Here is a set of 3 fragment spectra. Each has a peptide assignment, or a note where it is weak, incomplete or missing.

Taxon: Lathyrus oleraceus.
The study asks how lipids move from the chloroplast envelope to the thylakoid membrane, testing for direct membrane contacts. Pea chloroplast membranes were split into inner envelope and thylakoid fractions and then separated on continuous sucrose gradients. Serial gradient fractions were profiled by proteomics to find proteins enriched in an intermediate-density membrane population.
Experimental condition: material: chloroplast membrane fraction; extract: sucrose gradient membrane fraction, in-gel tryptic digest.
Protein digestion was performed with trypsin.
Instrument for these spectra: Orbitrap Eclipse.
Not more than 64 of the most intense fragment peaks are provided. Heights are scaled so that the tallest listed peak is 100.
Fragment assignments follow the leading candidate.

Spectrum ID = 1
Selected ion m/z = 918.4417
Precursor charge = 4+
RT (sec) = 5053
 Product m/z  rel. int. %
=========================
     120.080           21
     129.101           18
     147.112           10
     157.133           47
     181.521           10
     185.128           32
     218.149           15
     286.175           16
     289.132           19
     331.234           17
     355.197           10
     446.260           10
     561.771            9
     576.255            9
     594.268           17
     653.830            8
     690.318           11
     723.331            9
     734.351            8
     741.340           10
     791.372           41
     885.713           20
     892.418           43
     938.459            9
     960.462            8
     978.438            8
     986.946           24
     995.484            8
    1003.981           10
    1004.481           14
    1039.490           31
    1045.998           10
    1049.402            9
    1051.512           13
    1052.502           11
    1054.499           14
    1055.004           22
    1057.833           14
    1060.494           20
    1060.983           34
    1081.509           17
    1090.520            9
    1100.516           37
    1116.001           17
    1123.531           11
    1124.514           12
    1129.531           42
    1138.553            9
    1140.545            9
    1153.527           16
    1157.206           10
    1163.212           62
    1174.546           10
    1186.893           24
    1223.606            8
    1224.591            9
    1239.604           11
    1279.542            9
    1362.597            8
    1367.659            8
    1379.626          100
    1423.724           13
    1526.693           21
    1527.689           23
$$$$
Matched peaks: y1 = 147.112, y2 = 218.149, y3 = 331.234, y4 = 446.260, y6 = 734.351, y7 = 791.372, y8 = 892.418, y9 = 1039.490, y10 = 1153.527, y12 = 1379.626, y12^2 = 690.318, y13 = 1526.693, y17^2 = 986.946, y18^2 = 1060.494, y19^2 = 1124.514, b2 = 185.128, b3 = 286.175, b12 = 1223.606, b14 = 1423.724, y1-H2O = 129.101, y12-NH3 = 1362.597, y17-NH3^2 = 978.438, y19-NH3^2 = 1116.001, b4-H2O = 355.197, b13-H2O^2 = 653.830, a2 = 157.133, internal C(+57.02)K = 289.132, immonium F = 120.080, y13 isotope = 1527.689
Peptide candidates:
1) LATSGANFARAYTVQFGTC(+57.02)KFPENFTGC(+57.02)QDLAK - near certain

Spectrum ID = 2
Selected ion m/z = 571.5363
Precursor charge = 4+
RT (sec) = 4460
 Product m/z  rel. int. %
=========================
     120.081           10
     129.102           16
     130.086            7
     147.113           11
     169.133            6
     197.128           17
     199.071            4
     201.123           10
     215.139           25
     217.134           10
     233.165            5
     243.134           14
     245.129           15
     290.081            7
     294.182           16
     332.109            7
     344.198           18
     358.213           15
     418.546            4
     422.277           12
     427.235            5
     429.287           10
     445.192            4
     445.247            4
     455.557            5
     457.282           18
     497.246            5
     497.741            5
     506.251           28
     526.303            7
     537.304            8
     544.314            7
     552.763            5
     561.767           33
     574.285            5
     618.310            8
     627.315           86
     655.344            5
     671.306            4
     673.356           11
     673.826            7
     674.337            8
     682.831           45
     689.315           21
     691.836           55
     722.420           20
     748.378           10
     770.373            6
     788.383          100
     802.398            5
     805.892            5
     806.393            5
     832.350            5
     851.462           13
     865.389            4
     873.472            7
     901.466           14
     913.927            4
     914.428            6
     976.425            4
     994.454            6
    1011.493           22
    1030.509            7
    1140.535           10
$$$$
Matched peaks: y1 = 147.113, y2 = 294.182, y3 = 422.277, y4 = 537.304, y6 = 722.420, y7 = 851.462, y8 = 1011.493, y8^2 = 506.251, y9 = 1140.535, y10^2 = 627.315, y10^3 = 418.546, y11^2 = 691.836, y12^2 = 748.378, y13^2 = 805.892, y15^2 = 913.927, b2 = 197.128, b3 = 344.198, b4 = 457.282, b5 = 544.314, b6 = 673.356, b7 = 788.383, b8 = 901.466, b9 = 1030.509, y1-H2O = 129.102, y1-NH3 = 130.086, y8-H2O^2 = 497.246, y8-NH3^2 = 497.741, y9-H2O^2 = 561.767, y10-H2O^2 = 618.310, y11-H2O^2 = 682.831, b5-H2O = 526.303, b6-H2O = 655.344, b7-H2O = 770.373, a2 = 169.133, a4 = 429.287, a8 = 873.472, internal IS = 201.123, internal LE-CO = 215.139, internal PF-CO = 217.134, internal LE = 243.134, internal PF = 245.129, internal EC(+57.02) = 290.081, internal SED = 332.109, internal PFI = 358.213, internal ISED = 445.192, internal PFIS = 445.247, internal PFISE = 574.285, internal PFISED = 689.315, immonium F = 120.081, y13^2 isotope = 806.393, y15^2 isotope = 914.428
Peptide candidates:
1) VPFISEDLELEC(+57.02)EGKDKFK - likely
2) PVFISEDLELEC(+57.02)EGKDKFK - long shot

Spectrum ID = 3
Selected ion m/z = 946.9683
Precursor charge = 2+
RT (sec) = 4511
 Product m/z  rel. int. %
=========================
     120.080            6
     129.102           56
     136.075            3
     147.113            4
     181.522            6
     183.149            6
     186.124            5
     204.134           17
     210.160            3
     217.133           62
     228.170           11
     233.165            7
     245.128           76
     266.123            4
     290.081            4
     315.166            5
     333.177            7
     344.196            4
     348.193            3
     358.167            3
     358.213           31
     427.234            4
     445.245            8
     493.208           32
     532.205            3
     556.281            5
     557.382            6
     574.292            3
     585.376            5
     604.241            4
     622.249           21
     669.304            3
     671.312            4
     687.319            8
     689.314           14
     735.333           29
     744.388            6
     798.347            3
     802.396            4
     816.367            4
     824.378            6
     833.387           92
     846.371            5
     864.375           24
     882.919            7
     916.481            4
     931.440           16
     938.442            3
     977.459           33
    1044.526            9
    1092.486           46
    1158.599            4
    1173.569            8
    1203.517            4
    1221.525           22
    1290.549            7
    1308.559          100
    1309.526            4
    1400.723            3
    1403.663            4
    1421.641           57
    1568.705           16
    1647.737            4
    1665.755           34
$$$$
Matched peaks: y1 = 147.113, y2 = 204.134, y3 = 333.177, y4 = 493.208, y5 = 622.249, y6 = 735.333, y7 = 864.375, y8 = 977.459, y9 = 1092.486, y10 = 1221.525, y11 = 1308.559, y12 = 1421.641, y13 = 1568.705, y14 = 1665.755, y14^2 = 833.387, y15^2 = 882.919, b2 = 228.170, b5 = 585.376, b8 = 916.481, b10 = 1158.599, b12 = 1400.723, y1-H2O = 129.102, y2-H2O = 186.124, y3-H2O = 315.166, y5-H2O = 604.241, y7-H2O = 846.371, y10-H2O = 1203.517, y11-H2O = 1290.549, y14-H2O = 1647.737, y14-H2O^2 = 824.378, b2-H2O = 210.160, a5 = 557.382, internal PF-CO = 217.133, internal PF = 245.128, internal EC(+57.02) = 290.081, internal VPF = 344.196, internal FIS = 348.193, internal PFI = 358.213, internal PFIS = 445.245, internal ELEC(+57.02) = 532.205, internal PFISED = 689.314, immonium F = 120.080
Peptide candidates:
1) KVPFISEDLELEC(+57.02)EGK - near certain